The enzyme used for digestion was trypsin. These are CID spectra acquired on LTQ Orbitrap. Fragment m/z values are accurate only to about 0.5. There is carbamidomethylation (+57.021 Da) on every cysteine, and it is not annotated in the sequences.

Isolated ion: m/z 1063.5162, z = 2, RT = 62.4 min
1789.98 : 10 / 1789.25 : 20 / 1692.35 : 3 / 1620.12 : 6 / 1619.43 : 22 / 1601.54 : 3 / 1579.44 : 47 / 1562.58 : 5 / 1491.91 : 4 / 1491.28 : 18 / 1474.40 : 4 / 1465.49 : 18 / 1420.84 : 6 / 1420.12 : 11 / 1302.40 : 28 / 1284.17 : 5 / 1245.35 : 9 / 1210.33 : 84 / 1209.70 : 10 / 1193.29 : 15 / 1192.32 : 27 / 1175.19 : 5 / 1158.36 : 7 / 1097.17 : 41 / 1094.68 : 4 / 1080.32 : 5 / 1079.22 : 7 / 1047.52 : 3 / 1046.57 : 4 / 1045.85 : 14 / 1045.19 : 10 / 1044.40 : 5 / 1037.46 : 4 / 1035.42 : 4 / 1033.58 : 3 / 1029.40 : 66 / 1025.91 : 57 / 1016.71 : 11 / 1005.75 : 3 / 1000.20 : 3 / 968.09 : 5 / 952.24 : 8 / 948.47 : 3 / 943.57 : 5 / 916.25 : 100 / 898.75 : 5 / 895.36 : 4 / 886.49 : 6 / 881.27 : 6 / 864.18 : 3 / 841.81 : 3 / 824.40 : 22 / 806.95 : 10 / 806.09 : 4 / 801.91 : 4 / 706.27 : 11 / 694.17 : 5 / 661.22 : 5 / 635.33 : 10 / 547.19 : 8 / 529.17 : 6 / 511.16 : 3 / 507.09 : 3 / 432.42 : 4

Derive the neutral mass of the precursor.
2125.018 Da, calculated as (m/z − 1.00728) × 2.

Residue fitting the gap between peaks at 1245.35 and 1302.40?
The residue matching the gap of 57.05 is glycine (G), residue mass 57.02.

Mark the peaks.
- y5, 507.09
- y6 +Q, 635.33
- y7 +A, 706.27
- y9 +PL, 916.25
- y10 +L, 1029.40
- y11 +E, 1158.36
- y12 +S, 1245.35
- y13 +G, 1302.40
- y14 +Y, 1465.49
- y15 +N, 1579.44
- b5, 547.19
- b6 +N, 661.22
- b7 +Y, 824.40
- b8 +G, 881.27
- b9 +S, 968.09
- b10 +E, 1097.17
- b11 +L, 1210.33
- b14 +PLA, 1491.28
- b15 +Q, 1619.43
- y15-NH3, 1562.58
- b5-H2O, 529.17
- b7-H2O, 806.09
- b7-NH3, 806.95
- b8-NH3, 864.18
- b10-H2O, 1079.22
- b11-H2O, 1192.32
- b14-NH3, 1474.40
- b15-H2O, 1601.54

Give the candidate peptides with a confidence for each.
ATCTINYGSELPLAQGINFG
Confidence: 99%
Not ruled out: none close

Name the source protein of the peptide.
aldehyde dehydrogenase (NAD(+)) (OJ1344_B01.27-1, A0A0P0XM96), residues 490 to 509.